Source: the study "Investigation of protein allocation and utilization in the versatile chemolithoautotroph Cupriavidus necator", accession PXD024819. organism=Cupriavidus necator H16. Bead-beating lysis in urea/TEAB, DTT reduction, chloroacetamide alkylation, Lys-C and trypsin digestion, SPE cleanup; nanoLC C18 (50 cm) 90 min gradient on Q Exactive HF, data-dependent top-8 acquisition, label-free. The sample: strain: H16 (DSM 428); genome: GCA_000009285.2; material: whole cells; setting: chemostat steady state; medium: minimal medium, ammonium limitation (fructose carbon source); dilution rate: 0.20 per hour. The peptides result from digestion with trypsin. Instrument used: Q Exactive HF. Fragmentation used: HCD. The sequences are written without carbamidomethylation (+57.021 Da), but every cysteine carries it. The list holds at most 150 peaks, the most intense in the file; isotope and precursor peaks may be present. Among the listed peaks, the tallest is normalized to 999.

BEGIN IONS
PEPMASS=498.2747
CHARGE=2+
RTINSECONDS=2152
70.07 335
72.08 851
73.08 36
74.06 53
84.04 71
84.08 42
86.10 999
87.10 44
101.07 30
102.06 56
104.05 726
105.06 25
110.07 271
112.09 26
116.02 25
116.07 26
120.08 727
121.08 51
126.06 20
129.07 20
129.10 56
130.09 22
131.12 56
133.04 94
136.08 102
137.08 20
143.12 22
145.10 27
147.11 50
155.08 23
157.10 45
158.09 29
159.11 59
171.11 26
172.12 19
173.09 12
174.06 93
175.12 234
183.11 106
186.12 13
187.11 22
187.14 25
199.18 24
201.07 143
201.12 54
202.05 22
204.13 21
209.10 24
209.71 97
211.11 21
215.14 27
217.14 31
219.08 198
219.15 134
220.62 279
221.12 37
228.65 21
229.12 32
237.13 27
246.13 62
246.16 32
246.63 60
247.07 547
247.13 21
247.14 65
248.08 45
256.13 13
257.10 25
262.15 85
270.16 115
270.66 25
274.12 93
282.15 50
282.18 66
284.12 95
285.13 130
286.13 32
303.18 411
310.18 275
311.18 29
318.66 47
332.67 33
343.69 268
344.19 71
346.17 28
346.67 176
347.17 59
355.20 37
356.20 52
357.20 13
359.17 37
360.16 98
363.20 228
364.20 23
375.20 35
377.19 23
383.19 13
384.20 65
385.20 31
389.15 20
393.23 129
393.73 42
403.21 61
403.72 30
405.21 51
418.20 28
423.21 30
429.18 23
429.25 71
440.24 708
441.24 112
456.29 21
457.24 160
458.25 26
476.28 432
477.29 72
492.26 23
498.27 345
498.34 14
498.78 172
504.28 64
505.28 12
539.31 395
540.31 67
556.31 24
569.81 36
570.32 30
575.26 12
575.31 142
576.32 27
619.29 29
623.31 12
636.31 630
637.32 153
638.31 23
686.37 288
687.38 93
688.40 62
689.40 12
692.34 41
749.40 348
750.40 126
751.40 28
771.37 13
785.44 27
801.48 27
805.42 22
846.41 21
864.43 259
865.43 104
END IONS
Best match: [-17.0265]-QVVFVHGAR
Confidence in the match: 99%
Modified residues: cyclisation to pyroglutamate on the N-terminus
Chemical formula: C46H70N14O11
Monoisotopic mass: 994.5348 Da
Precursor error: -0.0 ppm
Matched intensity: 43%
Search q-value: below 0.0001
Protein: Flavohemoprotein (hmp, P39662)
Residues: 295-303
Protein's organism: Cupriavidus necator
Order not shown by the fragments: Q1-V2
Peak identities: 175.12 y1, 246.16 y2, 303.18 y3, 440.24 y4, 220.62 y4^2, 539.31 y5, 270.16 y5^2, 686.37 y6, 343.69 y6^2, 785.44 y7, 393.23 y7^2, 211.11 b2, 310.18 b3, 457.24 b4, 556.31 b5, 158.09 y1-NH3, 423.21 y4-NH3, 84.04 a1, 183.11 a2, 282.18 a3, 429.25 a4, 498.27 p^2, 129.07 int(GA), 219.15 int(VF-CO), 237.13 int(VH), 247.14 int(VF), 72.08 immonium V, 101.07 immonium Q, 110.07 immonium H, 112.09 immonium R-NH3, 120.08 immonium F, 73.08 immonium V 13C, 121.08 immonium F 13C, 221.12 y4^2 13C, 270.66 y5^2 13C, 311.18 b3 13C, 344.19 y6^2 13C, 393.73 y7^2 13C, 441.24 y4 13C, 458.25 b4 13C, 498.78 p^2 13C, 540.31 y5 13C, 687.38 y6 13C
Likely interfering peptide: PSAVHAELLAVTER/3 at m/z 498.28, with 256.13 b3, 355.20 b4, 405.21 y3, 492.26 b5, 504.28 y4, 575.31 y5, 688.40 y6, 692.34 b7, 801.48 y7, 805.42 b8